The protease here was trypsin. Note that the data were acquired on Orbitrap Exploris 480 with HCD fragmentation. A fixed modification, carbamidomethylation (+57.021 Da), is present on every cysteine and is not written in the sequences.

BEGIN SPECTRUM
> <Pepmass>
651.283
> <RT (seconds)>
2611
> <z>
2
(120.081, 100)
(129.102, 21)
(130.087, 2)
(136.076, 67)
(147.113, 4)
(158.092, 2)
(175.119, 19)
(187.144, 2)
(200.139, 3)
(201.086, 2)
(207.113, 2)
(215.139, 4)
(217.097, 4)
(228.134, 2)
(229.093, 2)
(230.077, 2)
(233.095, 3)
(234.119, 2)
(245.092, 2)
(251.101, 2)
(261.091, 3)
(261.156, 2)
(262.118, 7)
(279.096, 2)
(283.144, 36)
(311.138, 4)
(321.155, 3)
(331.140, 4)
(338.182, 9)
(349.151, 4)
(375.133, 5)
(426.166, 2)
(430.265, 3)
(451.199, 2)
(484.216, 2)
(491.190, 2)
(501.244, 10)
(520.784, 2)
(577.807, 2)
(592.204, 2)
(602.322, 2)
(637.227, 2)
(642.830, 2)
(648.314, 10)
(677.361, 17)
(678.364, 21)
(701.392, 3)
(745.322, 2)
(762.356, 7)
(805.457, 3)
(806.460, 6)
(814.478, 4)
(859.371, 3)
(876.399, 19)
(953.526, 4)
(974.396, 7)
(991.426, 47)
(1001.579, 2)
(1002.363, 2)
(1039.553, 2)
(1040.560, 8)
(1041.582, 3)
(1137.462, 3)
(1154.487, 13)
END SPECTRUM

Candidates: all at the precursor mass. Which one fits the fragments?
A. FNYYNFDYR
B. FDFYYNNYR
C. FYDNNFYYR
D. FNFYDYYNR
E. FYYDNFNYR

Option C: FYDNNFYYR.

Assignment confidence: 99%
Ions assigned: 120.081 = imm(F), 136.076 = imm(Y), 158.092 = y(1)-NH3, 175.119 = y(1), 229.093 = internal NN, 230.077 = internal DN, 251.101 = internal YD-CO, 262.118 = internal NF, 279.096 = internal YD, 283.144 = a(2), 311.138 = b(2), 321.155 = y(2)-NH3, 338.182 = y(2), 426.166 = b(3), 484.216 = y(3)-NH3, 491.190 = internal DNNF, 501.244 = y(3), 637.227 = b(5)-NH3, 648.314 = y(4), 762.356 = y(5), 859.371 = y(6)-NH3, 876.399 = y(6), 974.396 = y(7)-NH3, 991.426 = y(7), 1137.462 = y(8)-NH3, 1154.487 = y(8)